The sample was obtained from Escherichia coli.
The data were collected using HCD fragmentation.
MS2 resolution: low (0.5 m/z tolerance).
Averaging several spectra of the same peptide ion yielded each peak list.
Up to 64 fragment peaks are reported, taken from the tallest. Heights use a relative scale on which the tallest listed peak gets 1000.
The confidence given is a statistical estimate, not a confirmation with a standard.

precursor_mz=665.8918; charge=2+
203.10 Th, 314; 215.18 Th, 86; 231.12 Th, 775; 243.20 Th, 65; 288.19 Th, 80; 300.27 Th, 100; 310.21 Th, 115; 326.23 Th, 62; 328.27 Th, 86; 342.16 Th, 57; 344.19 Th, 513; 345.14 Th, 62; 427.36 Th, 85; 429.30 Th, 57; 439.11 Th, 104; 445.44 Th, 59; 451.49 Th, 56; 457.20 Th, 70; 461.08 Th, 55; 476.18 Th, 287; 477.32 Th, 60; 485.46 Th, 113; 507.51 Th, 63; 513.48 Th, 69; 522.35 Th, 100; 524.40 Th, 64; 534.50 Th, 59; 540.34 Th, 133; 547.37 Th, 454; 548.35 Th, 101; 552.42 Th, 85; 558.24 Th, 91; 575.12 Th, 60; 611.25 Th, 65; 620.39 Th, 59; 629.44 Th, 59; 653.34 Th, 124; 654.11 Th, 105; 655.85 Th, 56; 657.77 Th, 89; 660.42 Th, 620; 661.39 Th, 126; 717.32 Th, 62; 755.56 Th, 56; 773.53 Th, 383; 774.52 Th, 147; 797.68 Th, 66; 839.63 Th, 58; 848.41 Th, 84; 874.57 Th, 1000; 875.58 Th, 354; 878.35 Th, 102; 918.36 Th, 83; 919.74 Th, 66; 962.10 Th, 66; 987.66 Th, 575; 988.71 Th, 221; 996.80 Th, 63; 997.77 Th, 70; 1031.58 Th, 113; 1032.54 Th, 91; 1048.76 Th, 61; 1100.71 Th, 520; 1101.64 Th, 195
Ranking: {"TELLTLLAGMLR": "99%"}
Modified residues: none
Chemical formula: C59H107N15O17S
Monoisotopic mass: 1329.7690 Da
Cleavages seen: 8 of 11
Protein: Valine--pyruvate aminotransferase (avtA, P09053)
Stretches of unproven order: T1-E2, G9-M10, L11-R12
Fragment annotation: 203.10 a2, 231.12 b2, 288.19 y2, 326.23 b3-H2O, 344.19 b3, 429.30 a4, 457.20 b4, 476.18 y4, 477.32 y4 isotope, 485.46 y9-H2O^2, 540.34 b5-H2O, 547.37 y5, 548.35 y5 isotope, 558.24 b5, 653.34 b6-H2O, 660.42 y6, 661.39 y6 isotope, 755.56 y7-H2O, 773.53 y7, 774.52 y7 isotope, 874.57 y8, 875.58 y8 isotope, 987.66 y9, 988.71 y9 isotope, 1100.71 y10, 1101.64 y10 isotope